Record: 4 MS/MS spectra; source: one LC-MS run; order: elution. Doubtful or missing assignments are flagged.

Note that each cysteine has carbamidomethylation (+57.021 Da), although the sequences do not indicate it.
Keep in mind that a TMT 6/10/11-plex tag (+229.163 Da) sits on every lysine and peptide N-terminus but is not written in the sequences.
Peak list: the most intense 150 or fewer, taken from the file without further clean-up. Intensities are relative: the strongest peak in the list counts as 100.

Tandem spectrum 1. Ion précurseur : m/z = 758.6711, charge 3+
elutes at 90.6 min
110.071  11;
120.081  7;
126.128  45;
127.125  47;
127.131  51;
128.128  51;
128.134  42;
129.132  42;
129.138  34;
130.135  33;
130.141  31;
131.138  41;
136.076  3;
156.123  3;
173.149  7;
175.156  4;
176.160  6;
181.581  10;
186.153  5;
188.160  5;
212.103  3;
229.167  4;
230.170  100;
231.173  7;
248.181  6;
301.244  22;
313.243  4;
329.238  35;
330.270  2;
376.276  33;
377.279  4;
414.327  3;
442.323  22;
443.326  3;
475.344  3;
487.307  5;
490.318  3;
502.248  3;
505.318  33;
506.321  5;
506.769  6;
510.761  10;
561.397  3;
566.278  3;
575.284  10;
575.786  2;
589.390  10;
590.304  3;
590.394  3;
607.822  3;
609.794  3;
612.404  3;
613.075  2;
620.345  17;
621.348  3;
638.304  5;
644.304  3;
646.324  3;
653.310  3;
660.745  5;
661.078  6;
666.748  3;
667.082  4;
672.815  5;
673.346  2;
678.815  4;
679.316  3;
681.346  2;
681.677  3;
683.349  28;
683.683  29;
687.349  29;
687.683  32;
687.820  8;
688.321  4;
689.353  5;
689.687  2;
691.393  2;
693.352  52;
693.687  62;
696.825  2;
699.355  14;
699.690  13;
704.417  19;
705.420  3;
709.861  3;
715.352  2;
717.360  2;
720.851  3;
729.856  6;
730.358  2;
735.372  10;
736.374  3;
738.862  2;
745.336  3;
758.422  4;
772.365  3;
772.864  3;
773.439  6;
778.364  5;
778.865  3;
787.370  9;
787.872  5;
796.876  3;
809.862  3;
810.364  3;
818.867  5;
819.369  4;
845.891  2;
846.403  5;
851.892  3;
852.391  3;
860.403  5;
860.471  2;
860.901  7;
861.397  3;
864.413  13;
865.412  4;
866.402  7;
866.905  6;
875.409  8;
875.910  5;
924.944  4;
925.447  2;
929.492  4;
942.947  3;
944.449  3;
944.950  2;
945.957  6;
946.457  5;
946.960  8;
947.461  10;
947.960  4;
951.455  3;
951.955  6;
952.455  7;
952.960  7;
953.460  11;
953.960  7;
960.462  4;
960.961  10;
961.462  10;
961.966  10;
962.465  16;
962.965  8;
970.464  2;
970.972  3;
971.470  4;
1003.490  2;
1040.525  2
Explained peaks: 376.276 y1 +K, 505.318 y2 +E, 620.345 y3 +D, 735.372 y4 +D, 864.413 y5 +E, 510.761 y6²⁺ +R, 575.284 y7²⁺ +E, 329.238 b1 +V, 442.323 b2 +L, 589.390 b3 +F, 704.417 b4 +D, 487.307 y2-H2O, 717.360 y4-H2O, 846.403 y5-H2O, 1003.490 y6-NH3, 502.248 y6-NH3²⁺, 566.278 y7-H2O²⁺, 609.794 y8-H3PO4²⁺, 653.310 y9-H3PO4²⁺, 773.439 b5-H3PO4, 860.471 b6-H3PO4, 301.244 a1, 414.327 a2, 561.397 a3, 120.081 Imm-F, 230.170 intact tag, 126.128 reporter ion, 127.125 reporter ion, 127.131 reporter ion, 128.128 reporter ion, 128.134 reporter ion, 129.132 reporter ion, 129.138 reporter ion, 130.135 reporter ion, 130.141 reporter ion, 131.138 reporter ion, 231.173 intact tag isotope, 377.279 y1 isotope, 443.326 b2 isotope, 506.321 y2 isotope, 575.786 y7²⁺ isotope, 590.394 b3 isotope, 621.348 y3 isotope, 705.420 b4 isotope, 736.374 y4 isotope, 865.412 y5 isotope
What it could be:
  VLFDS(ph)SS(ph)EREDDEK (0.95)
Modified residues: phosphorylation on S5 and phosphorylation on S7
Intensity explained: 54%
Protein: ATP-dependent RNA helicase DDX60, putative (PF3D7_0903400, Q8I3B4)

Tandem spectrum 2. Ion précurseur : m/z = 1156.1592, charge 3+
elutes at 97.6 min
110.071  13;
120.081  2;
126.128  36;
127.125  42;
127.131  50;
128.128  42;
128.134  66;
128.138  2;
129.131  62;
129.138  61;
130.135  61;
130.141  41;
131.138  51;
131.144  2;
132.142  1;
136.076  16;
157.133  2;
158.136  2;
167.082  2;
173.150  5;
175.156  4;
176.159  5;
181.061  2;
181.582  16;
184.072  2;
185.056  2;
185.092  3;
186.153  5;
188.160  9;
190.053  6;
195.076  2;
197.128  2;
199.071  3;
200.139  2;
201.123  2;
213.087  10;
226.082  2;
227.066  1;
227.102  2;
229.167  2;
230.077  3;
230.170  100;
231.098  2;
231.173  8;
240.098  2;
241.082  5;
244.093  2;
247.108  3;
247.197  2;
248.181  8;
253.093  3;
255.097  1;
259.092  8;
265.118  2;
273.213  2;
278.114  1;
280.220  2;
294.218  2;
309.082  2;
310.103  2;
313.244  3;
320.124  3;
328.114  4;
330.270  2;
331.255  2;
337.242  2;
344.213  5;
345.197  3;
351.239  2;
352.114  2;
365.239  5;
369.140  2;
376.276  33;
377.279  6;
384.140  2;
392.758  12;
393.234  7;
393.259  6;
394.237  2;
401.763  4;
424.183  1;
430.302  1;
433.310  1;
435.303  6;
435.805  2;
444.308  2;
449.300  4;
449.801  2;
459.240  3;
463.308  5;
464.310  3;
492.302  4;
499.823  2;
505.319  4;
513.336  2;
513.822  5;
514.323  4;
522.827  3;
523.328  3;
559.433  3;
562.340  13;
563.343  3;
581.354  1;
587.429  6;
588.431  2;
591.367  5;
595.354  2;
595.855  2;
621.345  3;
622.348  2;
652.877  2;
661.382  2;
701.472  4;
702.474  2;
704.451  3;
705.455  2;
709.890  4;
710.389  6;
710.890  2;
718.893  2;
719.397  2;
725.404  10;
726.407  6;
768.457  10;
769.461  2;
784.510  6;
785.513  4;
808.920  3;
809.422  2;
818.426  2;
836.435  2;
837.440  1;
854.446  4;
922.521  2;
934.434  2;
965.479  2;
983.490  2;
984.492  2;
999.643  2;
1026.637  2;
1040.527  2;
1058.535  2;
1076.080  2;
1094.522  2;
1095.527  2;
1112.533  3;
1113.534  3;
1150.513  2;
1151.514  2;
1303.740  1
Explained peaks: 376.276 y1 +K, 505.319 y2 +E, 562.340 y3 +G, 725.404 y4 +Y, 854.446 y5 +E, 983.490 y6 +E, 1112.533 y7 +E, 587.429 b1 +K, 294.218 b1²⁺, 701.472 b2 +N, 351.239 b2²⁺, 836.435 y5-H2O, 965.479 y6-H2O, 1094.522 y7-H2O, 784.510 b3-H3PO4, 392.758 b3-H3PO4²⁺, 449.300 b4-H3PO4²⁺, 1026.637 b5-H3PO4, 513.822 b5-H3PO4²⁺, 595.354 b6-H3PO4²⁺, 1303.740 b7-H3PO4, 709.890 b8-H3PO4²⁺, 559.433 a1, 136.076 Imm-Y, 230.170 intact tag, 126.128 reporter ion, 127.125 reporter ion, 127.131 reporter ion, 128.128 reporter ion, 128.134 reporter ion, 128.138 reporter ion, 129.131 reporter ion, 129.138 reporter ion, 130.135 reporter ion, 130.141 reporter ion, 131.138 reporter ion, 131.144 reporter ion, 132.142 reporter ion isotope, 231.173 intact tag isotope, 377.279 y1 isotope, 393.259 b3-H3PO4²⁺ isotope, 449.801 b4-H3PO4²⁺ isotope, 514.323 b5-H3PO4²⁺ isotope, 563.343 y3 isotope, 588.431 b1 isotope, 595.855 b6-H3PO4²⁺ isotope, 702.474 b2 isotope, 710.389 b8-H3PO4²⁺ isotope, 710.890 b8-H3PO4²⁺ 2nd isotope, 726.407 y4 isotope, 785.513 b3-H3PO4 isotope, 837.440 y5-H2O isotope, 984.492 y6 isotope, 1095.527 y7-H2O isotope, 1113.534 y7 isotope
What it could be:
  KNT(ph)LEYNDM(ox)DMDS(ph)YEEEYGEK (0.60)
  KNT(ph)LEYNDM(ox)DMDSY(ph)EEEYGEK (0.40)
Positional isomers that this scan does not fully resolve.
Protein: Helicase-associated domain-containing protein (PF3D7_1475200, Q8IK86)

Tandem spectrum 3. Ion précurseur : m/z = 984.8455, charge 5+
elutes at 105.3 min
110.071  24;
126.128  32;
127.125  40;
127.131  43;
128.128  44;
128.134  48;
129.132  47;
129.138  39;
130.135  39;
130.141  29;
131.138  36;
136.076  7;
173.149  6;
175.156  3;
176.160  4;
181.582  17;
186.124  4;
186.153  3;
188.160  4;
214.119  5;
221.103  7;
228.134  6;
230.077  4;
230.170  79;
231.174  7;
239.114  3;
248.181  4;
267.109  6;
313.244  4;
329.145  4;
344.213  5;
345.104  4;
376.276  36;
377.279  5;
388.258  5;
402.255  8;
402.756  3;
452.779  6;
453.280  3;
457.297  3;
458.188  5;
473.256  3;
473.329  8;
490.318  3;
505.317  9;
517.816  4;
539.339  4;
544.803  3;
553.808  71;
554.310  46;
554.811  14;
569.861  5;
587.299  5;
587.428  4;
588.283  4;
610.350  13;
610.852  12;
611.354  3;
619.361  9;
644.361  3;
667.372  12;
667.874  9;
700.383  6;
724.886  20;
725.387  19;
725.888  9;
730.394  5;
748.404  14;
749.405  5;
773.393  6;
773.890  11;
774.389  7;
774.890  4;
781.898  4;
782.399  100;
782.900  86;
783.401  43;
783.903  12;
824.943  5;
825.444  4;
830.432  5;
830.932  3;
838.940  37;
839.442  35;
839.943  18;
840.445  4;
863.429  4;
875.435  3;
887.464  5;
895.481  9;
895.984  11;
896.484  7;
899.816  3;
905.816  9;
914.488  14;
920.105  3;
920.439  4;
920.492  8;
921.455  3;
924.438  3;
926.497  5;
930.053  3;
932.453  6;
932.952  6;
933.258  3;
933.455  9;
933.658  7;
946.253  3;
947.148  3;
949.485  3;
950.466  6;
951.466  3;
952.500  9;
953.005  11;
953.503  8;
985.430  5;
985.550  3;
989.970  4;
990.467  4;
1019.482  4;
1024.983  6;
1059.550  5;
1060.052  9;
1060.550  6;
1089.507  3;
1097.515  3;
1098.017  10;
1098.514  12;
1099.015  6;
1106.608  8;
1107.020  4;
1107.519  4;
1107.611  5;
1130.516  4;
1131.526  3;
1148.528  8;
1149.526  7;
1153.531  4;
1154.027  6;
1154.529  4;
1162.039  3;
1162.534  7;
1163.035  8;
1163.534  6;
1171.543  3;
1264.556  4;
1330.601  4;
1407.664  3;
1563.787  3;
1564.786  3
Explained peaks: 376.276 y1 +K, 505.317 y2 +E, 619.361 y3 +N, 748.404 y4 +E, 863.429 y5 +D, 950.466 y6 +S, 587.428 b1 +K, 402.255 b3²⁺ +SE, 452.779 b4²⁺ +T, 1106.608 b6 +SD, 553.808 b6²⁺, 610.350 b7²⁺ +I, 667.372 b8²⁺ +N, 724.886 b9²⁺ +D, 1563.787 b10 +D, 782.399 b10²⁺, 838.940 b11²⁺ +L, 895.481 b12²⁺ +I, 952.500 b13²⁺ +N, 1059.550 b15²⁺ +VD, 730.394 y4-H2O, 932.453 y6-H2O, 1019.482 y7-H3PO4, 1148.528 y8-H3PO4, 875.435 y11-H3PO4²⁺, 544.803 b6-H2O²⁺, 773.393 b10-H2O²⁺, 773.890 b10-NH3²⁺, 830.432 b11-NH3²⁺, 186.124 int(NV-CO), 214.119 int(NV), 228.134 int(IN), 230.077 int(ND), 239.114 int(HE-CO), 267.109 int(HE), 329.145 int(NVD), 345.104 int(NDD), 458.188 int(DIND), 110.071 Imm-H, 230.170 intact tag, 126.128 reporter ion, 127.125 reporter ion, 127.131 reporter ion, 128.128 reporter ion, 128.134 reporter ion, 129.132 reporter ion, 129.138 reporter ion, 130.135 reporter ion, 130.141 reporter ion, 131.138 reporter ion, 231.174 intact tag isotope, 377.279 y1 isotope, 402.756 b3²⁺ isotope, 453.280 b4²⁺ isotope, 554.310 b6²⁺ isotope, 554.811 b6²⁺ 2nd isotope, 610.852 b7²⁺ isotope, 611.354 b7²⁺ 2nd isotope, 667.874 b8²⁺ isotope, 725.387 b9²⁺ isotope, 725.888 b9²⁺ 2nd isotope, 749.405 y4 isotope, 774.389 b10-NH3²⁺ isotope, 774.890 b10-NH3²⁺ 2nd isotope, 782.900 b10²⁺ isotope, 783.401 b10²⁺ 2nd isotope, 783.903 b10²⁺ 3rd isotope, 830.932 b11-NH3²⁺ isotope, 839.442 b11²⁺ isotope, 839.943 b11²⁺ 2nd isotope, 840.445 b11²⁺ 3rd isotope, 895.984 b12²⁺ isotope, 896.484 b12²⁺ 2nd isotope, 951.466 y6 isotope, 953.005 b13²⁺ isotope, 953.503 b13²⁺ 2nd isotope, 1060.052 b15²⁺ isotope, 1060.550 b15²⁺ 2nd isotope, 1107.611 b6 isotope, 1149.526 y8-H3PO4 isotope, 1564.786 b10 isotope
What it could be:
  KSETSDINDDLINVDM(ox)HEFS(ph)NNEKDES(ph)SDENEK (0.75)
  KSETSDINDDLINVDM(ox)HEFS(ph)NNEKDESS(ph)DENEK (0.20)
Positional isomers that this scan does not fully resolve.
Protein: GPCR-like receptor SR25 (PF3D7_0713400, Q8IBW3)

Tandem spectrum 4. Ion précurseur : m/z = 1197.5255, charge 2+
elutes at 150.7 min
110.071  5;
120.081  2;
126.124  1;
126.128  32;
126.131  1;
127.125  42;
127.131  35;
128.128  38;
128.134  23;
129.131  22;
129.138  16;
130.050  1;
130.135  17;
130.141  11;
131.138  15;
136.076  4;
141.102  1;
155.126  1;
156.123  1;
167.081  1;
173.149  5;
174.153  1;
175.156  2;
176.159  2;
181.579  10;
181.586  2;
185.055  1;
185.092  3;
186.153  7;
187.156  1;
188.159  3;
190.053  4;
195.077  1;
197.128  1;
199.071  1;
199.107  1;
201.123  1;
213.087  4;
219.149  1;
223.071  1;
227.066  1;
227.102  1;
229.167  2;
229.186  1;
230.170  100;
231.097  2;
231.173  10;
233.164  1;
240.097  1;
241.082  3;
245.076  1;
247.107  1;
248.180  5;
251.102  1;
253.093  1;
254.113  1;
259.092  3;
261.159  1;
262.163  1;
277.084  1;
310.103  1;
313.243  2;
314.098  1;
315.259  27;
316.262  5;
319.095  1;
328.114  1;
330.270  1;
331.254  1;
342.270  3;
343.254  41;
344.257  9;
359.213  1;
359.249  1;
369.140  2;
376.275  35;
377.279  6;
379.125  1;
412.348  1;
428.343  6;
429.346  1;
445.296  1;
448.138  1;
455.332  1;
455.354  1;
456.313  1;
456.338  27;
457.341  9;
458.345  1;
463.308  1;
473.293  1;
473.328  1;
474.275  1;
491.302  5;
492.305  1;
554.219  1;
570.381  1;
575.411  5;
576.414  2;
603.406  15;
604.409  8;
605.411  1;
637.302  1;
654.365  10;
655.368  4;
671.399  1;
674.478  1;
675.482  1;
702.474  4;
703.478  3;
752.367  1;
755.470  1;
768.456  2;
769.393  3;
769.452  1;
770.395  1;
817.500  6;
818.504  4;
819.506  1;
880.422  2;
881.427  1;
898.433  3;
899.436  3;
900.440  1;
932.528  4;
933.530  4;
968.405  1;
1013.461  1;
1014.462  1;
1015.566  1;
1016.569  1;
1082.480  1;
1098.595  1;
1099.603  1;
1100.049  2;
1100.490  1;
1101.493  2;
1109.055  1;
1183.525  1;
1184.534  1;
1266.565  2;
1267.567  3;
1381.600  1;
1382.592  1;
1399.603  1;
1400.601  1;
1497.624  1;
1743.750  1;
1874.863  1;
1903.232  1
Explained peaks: 376.275 y1 +K, 491.302 y2 +D, 654.365 y3 +Y, 769.393 y4 +D, 898.433 y5 +E, 1013.461 y6 +D, 343.254 b1 +I, 456.338 b2 +I, 603.406 b3 +F, 702.474 b4 +V, 817.500 b5 +D, 932.528 b6 +D, 1381.600 b9 +T(ph)TS(ph), 359.249 y1-NH3, 473.293 y2-H2O, 474.275 y2-NH3, 752.367 y4-NH3, 880.422 y5-H2O, 1082.480 y7-H3PO4, 1183.525 y8-H3PO4, 1015.566 b7-H3PO4, 315.259 a1, 428.343 a2, 575.411 a3, 674.478 a4, 227.066 int(DE-H2O), 233.164 int(IF-CO), 245.076 int(DE), 261.159 int(IF), 120.081 Imm-F, 136.076 Imm-Y, 230.170 intact tag, 126.124 reporter ion, 126.128 reporter ion, 126.131 reporter ion, 127.125 reporter ion, 127.131 reporter ion, 128.128 reporter ion, 128.134 reporter ion, 129.131 reporter ion, 129.138 reporter ion, 130.135 reporter ion, 130.141 reporter ion, 131.138 reporter ion, 231.173 intact tag isotope, 316.262 a1 isotope, 344.257 b1 isotope, 377.279 y1 isotope, 429.346 a2 isotope, 457.341 b2 isotope, 458.345 b2 2nd isotope, 492.305 y2 isotope, 576.414 a3 isotope, 604.409 b3 isotope, 605.411 b3 2nd isotope, 655.368 y3 isotope, 675.482 a4 isotope, 703.478 b4 isotope, 770.395 y4 isotope, 818.504 b5 isotope, 819.506 b5 2nd isotope, 881.427 y5-H2O isotope, 899.436 y5 isotope, 900.440 y5 2nd isotope, 933.530 b6 isotope, 1014.462 y6 isotope, 1184.534 y8-H3PO4 isotope
What it could be:
  IIFVDDT(ph)TS(ph)DEDYDK (0.60)
  IIFVDDT(ph)T(ph)SDEDYDK (0.40)
Positional isomers that this scan does not fully resolve.
Protein: CTP synthase (PF3D7_1410200, Q8ILZ3)

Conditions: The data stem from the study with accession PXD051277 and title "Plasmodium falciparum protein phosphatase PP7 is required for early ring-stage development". The biological source of the sample is Plasmodium falciparum 3D7. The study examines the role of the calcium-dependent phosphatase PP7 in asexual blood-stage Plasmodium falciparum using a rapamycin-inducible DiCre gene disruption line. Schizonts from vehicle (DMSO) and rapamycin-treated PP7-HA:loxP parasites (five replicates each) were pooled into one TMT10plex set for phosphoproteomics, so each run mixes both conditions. Sample details: strain: 3D7 DiCre PP7-HA:loxP; material: schizonts (saponin-lysed parasite pellet); medium: RPMI 1640 with Albumax II in human erythrocytes; extract: SMOAC phosphopeptide enrichment, basic reversed-phase fractionation; tmt channels: vehicle (DMSO) vs rapamycin-induced PP7 disruption, 5 each; fraction: fraction 4. The proteins had been digested by trypsin. MS2 spectra: HCD, acquired on Orbitrap Eclipse.